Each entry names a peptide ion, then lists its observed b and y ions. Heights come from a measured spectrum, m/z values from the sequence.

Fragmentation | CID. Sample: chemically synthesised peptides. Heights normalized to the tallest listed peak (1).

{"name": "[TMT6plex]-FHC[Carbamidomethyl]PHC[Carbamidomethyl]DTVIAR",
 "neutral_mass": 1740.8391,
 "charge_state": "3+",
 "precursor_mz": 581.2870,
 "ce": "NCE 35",
 "masses": [175.119, 229.658, 246.156, 257.652, 337.668, 359.240, 377.239, 386.194, 417.711, 454.724, 458.309, 486.240, 514.298, 534.739, 559.356, 592.252, 614.782, 642.776, 674.383, 683.311, 692.310, 748.852, 771.381, 784.371, 834.414, 908.440, 971.473, 1068.470, 1228.556],
 "heights": [0.06, 0.03, 0.06, 0.02, 0.11, 0.07, 0.18, 0.06, 0.03, 0.37, 0.09, 0.54, 0.52, 0.78, 0.53, 0.13, 0.08, 0.06, 1.00, 0.30, 0.16, 0.18, 0.04, 0.10, 0.81, 0.05, 0.13, 0.16, 0.02],
 "annotation": ["y1", "y4^2", "y2", "b2^2", "b3^2", "y3", "b1", "b4^2", "y7^2", "b5^2", "y4", "y8^2", "b2", "b6^2", "y5", "b7^2", "y10^2", "b8^2", "y6", "y11^2", "b9^2", "b10^2", "b4", "b11^2", "y7", "b5", "y8", "b6", "y10"]}

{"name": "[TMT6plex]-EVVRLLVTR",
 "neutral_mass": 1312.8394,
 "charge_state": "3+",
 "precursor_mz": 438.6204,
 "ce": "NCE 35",
 "masses": [175.119, 276.167, 301.205, 357.229, 359.213, 375.235, 379.256, 413.771, 428.790, 458.281, 470.313, 478.324, 488.319, 519.847, 557.350, 570.371, 601.403, 939.619],
 "heights": [0.45, 0.15, 0.02, 1.00, 0.34, 0.64, 0.08, 0.28, 0.19, 0.60, 0.42, 0.77, 0.62, 0.57, 0.45, 0.77, 0.85, 0.04],
 "annotation": ["y1", "y2", "y5^2", "b4^2", "b1", "y3", "y6^2", "b5^2", "y7^2", "b2", "b6^2", "y8^2", "y4", "b7^2", "b3", "b8^2", "y5", "b6"]}

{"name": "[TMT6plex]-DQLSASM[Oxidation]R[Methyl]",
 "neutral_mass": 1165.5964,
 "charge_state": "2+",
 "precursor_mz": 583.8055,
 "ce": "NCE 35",
 "masses": [189.135, 247.623, 336.170, 345.197, 423.202, 473.256, 494.239, 586.340, 673.372, 694.355, 744.409, 822.414, 831.441, 978.476],
 "heights": [0.20, 0.02, 0.02, 1.00, 0.05, 0.49, 0.11, 0.04, 0.25, 0.17, 0.38, 0.55, 0.31, 0.37],
 "annotation": ["y1", "y4^2", "y2", "b1", "y3", "b2", "y4", "b3", "b4", "y6", "b5", "y7", "b6", "b7"]}

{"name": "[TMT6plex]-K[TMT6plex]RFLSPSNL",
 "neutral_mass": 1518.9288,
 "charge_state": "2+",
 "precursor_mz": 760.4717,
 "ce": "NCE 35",
 "masses": [430.230, 502.344, 517.262, 545.860, 587.428, 594.387, 630.346, 637.903, 694.924, 743.529, 890.598, 933.515, 1003.682, 1090.714],
 "heights": [0.05, 0.07, 0.03, 0.14, 0.03, 0.01, 0.02, 0.05, 1.00, 0.09, 0.01, 0.04, 0.04, 0.04],
 "annotation": ["y4", "b4^2", "y5", "b5^2", "b1", "b6^2", "y6", "b7^2", "b8^2", "b2", "b3", "y8", "b4", "b5"]}

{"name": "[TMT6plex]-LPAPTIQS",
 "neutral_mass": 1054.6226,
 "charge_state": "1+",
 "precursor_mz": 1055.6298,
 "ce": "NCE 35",
 "masses": [343.254, 440.307, 511.344, 545.293, 608.397, 616.330, 709.445, 713.383, 822.529, 950.587],
 "heights": [0.12, 0.12, 0.36, 0.45, 0.17, 0.03, 0.20, 1.00, 0.49, 0.64],
 "annotation": ["b1", "b2", "b3", "y5", "b4", "y6", "b5", "y7", "b6", "b7"]}

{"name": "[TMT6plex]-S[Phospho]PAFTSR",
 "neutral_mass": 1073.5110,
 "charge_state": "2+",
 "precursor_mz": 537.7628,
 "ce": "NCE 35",
 "masses": [175.119, 262.151, 363.199, 397.169, 494.221, 510.267, 565.258, 678.357, 712.327, 900.407],
 "heights": [0.07, 0.03, 0.10, 0.56, 0.02, 0.13, 0.08, 1.00, 0.11, 0.01],
 "annotation": ["y1", "y2", "y3", "b1", "b2", "y4", "b3", "y6", "b4", "b6"]}

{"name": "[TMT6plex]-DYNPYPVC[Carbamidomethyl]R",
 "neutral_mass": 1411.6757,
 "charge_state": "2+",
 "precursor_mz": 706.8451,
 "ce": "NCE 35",
 "masses": [335.150, 345.197, 434.218, 508.260, 531.271, 622.303, 694.334, 719.356, 791.387, 882.419, 905.430, 979.472, 1068.493, 1078.541, 1238.571],
 "heights": [0.03, 0.43, 0.02, 0.25, 0.33, 0.91, 0.07, 0.15, 1.00, 0.91, 0.36, 0.04, 0.64, 0.22, 0.13],
 "annotation": ["y2", "b1", "y3", "b2", "y4", "b3", "y5", "b4", "y6", "b5", "y7", "b6", "y8", "b7", "b8"]}